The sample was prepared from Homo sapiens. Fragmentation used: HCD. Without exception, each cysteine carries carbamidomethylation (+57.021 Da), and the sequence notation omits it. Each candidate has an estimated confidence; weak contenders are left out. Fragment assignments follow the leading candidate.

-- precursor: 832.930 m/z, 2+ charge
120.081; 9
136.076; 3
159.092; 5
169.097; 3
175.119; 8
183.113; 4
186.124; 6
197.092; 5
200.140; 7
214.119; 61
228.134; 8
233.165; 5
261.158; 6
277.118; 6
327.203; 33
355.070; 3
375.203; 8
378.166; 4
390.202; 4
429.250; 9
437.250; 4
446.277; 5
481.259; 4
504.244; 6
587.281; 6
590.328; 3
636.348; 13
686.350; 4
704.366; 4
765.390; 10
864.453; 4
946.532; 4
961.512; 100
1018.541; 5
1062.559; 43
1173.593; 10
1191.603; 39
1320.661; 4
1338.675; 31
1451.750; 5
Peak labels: {"175.12": "y1", "437.25": "y3", "636.35": "y5", "765.39": "y6", "864.45": "y7", "961.51": "y8", "481.26": "y8 2+", "1062.56": "y9", "1191.60": "y10", "1338.68": "y11", "1451.75": "y12", "214.12": "b2", "327.20": "b3", "704.37": "b6", "1173.59": "y10-H2O", "1320.66": "y11-H2O", "197.09": "b2-NH3", "686.35": "b6-H2O", "186.12": "a2", "200.14": "internal NL-CO", "228.13": "internal NL", "233.17": "internal LF-CO", "261.16": "internal LF", "277.12": "internal FE", "375.20": "internal NLF", "378.17": "internal FET", "390.20": "internal LFE", "504.24": "internal NLFE", "120.08": "immonium F", "136.08": "immonium Y"}
Best match: VNLFETPVEAQYVR
Certainty: 99%
Mods: none
Formula: C76H117N19O23
Calculated monoisotopic mass: 1663.8570 Da
Protein match: Lactadherin (MFGE8, Q08431)
Protein positions: 193-206
Neutral mass: 1663.845 Da